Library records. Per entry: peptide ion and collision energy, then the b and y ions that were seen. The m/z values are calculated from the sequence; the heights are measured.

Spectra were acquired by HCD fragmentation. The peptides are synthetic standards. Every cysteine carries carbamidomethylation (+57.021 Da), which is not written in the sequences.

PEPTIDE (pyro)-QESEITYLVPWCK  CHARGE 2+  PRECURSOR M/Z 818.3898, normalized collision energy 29
[590.276 999] y4+
[457.157 240] b4+
[1066.539 230] y8+
[689.344 200] y5+
[307.143 180] y2+
[671.288 170] b6+
[965.491 130] y7+
[147.113 120] y1+
[570.241 120] b5+
[802.428 110] y6+
[947.436 70] b8+
[328.114 40] b3+
[493.223 40] y3+
[834.352 40] b7+
[1179.623 40] y9+

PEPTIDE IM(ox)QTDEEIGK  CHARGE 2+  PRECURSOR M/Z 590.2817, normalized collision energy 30
[919.437 999] y8+
[533.740 599] y9++
[791.378 519] y7+
[261.127 450] b2+
[204.134 440] y2+
[317.218 220] y3+
[1066.472 220] y9+
[690.330 200] y6+
[575.304 130] y5+
[446.261 90] y4+
[147.113 80] y1+
[389.185 80] b3+
[863.345 80] b7+
[460.222 30] y8++
[605.260 30] b5+
[490.233 20] b4+
[734.303 20] b6+
[976.429 20] b8+
[1033.451 10] b9+

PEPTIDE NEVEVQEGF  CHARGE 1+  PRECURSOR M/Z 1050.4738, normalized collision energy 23
[828.373 999] b7+
[571.272 749] b5+
[480.209 669] y4+
[472.204 649] b4+
[699.331 539] b6+
[579.277 370] y5+
[885.395 290] b8+
[343.161 220] b3+
[708.320 220] y6+
[807.388 140] y7+
[244.093 120] b2+
[352.150 60] y3+
[223.108 40] y2+
[936.431 20] y8+
[166.086 10] y1+

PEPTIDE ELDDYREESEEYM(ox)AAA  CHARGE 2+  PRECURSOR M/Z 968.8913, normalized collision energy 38
[1395.555 999] b11+
[1266.512 410] b10+
[1050.438 250] b8+
[1137.469 160] b9+
[1558.618 160] b12+
[792.352 150] b6+
[161.092 130] y2+
[921.395 120] b7+
[243.134 110] b2+
[633.760 80] b10++
[698.281 60] b11++
[232.129 50] y3+
[924.367 50] b15++
[379.165 40] y4+
[473.188 40] b4+
[904.370 40] y15++
[569.238 30] b9++
[542.228 20] y5+
[847.828 20] y14++

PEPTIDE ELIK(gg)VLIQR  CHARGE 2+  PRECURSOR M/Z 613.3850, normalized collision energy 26
[628.414 999] y5+
[492.322 869] y7++
[870.552 799] y6+
[529.346 739] y4+
[416.262 519] y3+
[303.178 450] y2+
[435.780 390] y6++
[243.134 380] b2+
[983.636 270] y7+
[175.119 220] y1+
[810.508 160] b6+
[356.218 150] b3+
[548.864 120] y8++
[923.592 120] b7+
[598.356 110] b4+
[697.424 110] b5+
[1051.651 60] b8+

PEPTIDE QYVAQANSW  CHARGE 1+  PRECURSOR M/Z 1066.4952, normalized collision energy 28
[292.129 999] y2+
[391.198 985] b3+
[462.235 958] b4+
[676.305 763] y6+
[661.330 721] b6+
[862.405 638] b8+
[590.293 624] b5+
[605.268 513] y5+
[477.209 347] y4+
[775.373 347] y7+

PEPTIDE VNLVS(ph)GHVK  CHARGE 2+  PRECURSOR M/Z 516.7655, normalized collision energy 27
[214.119 999] b2+
[467.231 959] y8++
[819.412 509] y7+
[607.260 410] y5+
[327.203 350] b3+
[706.328 240] y6+
[147.113 210] y1+
[933.455 210] y8+
[410.210 110] y7++
[440.262 100] y4+
[246.181 70] y2+
[787.350 60] b7+

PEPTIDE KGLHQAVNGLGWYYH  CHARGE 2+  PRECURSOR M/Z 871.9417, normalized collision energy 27
[156.077 999] y1+
[319.140 380] y2+
[794.407 310] b14++
[807.894 210] y14++
[712.875 160] b13++
[482.203 150] y3+
[436.267 130] b4+
[631.344 120] b12++
[722.841 110] y12++
[725.304 110] y5+
[734.431 110] b7+
[1018.579 90] b10+
[1009.453 80] y8+
[1075.601 80] b11+
[1261.680 80] b12+
[564.325 70] b5+
[1179.558 70] y10+
[538.304 60] b11++
[635.362 60] b6+
[848.474 60] b8+
[895.410 60] y7+
[1424.743 60] b13+
[779.383 50] y13++
[1108.521 50] y9+
[668.283 40] y4+
[1307.617 40] y11+
[905.495 30] b9+
[299.208 20] b3+
[838.388 20] y6+
[1587.807 20] b14+

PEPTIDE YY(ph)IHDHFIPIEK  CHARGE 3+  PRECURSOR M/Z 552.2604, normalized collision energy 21
[624.840 999] y10++
[746.355 549] y11++
[486.292 390] y4+
[407.100 380] b2+
[585.244 380] b8++
[455.168 360] b6++
[442.255 300] y7++
[528.702 270] b7++
[754.834 220] b11++
[599.376 200] y5+
[772.270 190] b5+
[1169.482 190] b8+
[147.113 110] y1+
[499.769 80] y8++
[520.184 70] b3+
[568.298 70] y9++

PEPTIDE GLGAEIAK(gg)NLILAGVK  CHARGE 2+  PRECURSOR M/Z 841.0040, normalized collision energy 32
[1140.710 999] y10+
[827.535 519] y8+
[1253.794 470] y11+
[1069.673 450] y9+
[374.240 360] y4+
[487.324 360] y5+
[228.134 300] b3+
[303.203 300] y3+
[428.214 290] b5+
[600.408 240] y6+
[1382.837 210] y12+
[147.113 170] y1+
[541.298 170] b6+
[713.492 170] y7+
[299.171 160] b4+
[755.951 140] y14++
[171.113 130] b2+
[570.859 120] y10++
[654.388 110] b12++
[854.473 110] b8+
[627.401 100] y11++
[1081.600 90] b10+
[1194.684 90] b11+
[812.493 70] y15++
[612.335 60] b7+
[1510.895 60] y14+
[246.181 50] y2+
[691.922 50] y12++
[727.440 50] y13++
[535.340 40] y9++

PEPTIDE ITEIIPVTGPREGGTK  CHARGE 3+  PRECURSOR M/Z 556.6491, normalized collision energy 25
[727.404 999] y14++
[549.799 929] y11++
[606.341 460] y12++
[777.928 440] y15++
[662.883 370] y13++
[215.139 290] b2+
[344.182 150] b3+
[457.266 130] b4+
[1098.590 110] y11+
[570.350 30] b5+
[902.469 20] y9+
[501.272 10] y10++
[801.421 10] y8+

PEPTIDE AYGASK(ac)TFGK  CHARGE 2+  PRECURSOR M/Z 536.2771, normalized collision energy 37
[837.446 999] y8+
[452.250 450] y4+
[351.203 410] y3+
[709.388 390] y6+
[235.108 340] b2+
[292.129 330] b3+
[204.134 250] y2+
[780.425 180] y7+
[622.356 150] y5+
[147.113 140] y1+
[1000.510 30] y9+
[355.198 20] y6++
[419.227 20] y8++
[500.759 20] y9++
[363.166 10] b4+
[390.716 10] y7++

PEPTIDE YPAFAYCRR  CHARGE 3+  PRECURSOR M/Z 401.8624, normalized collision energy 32
[472.232 999] y7++
[520.758 649] y8++
[436.713 400] y6++
[175.119 110] y1+
[363.179 80] y5++
[261.123 20] b2+
[327.661 20] y4++
[491.251 20] y3+
[654.314 20] y4+
[725.351 20] y5+